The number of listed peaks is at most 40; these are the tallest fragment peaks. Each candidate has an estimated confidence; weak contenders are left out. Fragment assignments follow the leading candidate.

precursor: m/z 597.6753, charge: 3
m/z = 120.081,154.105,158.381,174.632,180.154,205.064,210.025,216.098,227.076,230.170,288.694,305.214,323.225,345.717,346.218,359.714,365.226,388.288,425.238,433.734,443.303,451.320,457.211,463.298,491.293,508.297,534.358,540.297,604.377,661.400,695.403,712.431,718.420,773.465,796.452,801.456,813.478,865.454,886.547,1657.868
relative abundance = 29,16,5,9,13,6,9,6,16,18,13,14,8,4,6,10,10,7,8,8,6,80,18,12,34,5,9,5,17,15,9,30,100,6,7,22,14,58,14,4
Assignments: immonium F (120.081); internal GM(+15.99) (205.064); internal TN (216.098); intact tag (305.214); y1 (451.320); a1 (463.298); b1 (491.293); b2 (604.377); b3 (661.400); y3-NH3 (695.403); y3 (712.431); b4 (718.420); y4-NH3 (796.452); b5-CH4SO (801.456); y4 (813.478); b5 (865.454)
What it could be:
1. (+304.21)-WLGGM(+15.99)LTNFK(+304.21): 99%
Formula: C71[13C]14H133N15[15N]4O20S | Monoisotopic mass: 1790.0046 Da | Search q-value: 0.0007 | Observed mass: 1790.004 Da

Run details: Protein digestion was performed with trypsin. The measurements were made on Orbitrap Exploris 480. The software merged each recognised isotope cluster into one peak at charge 1.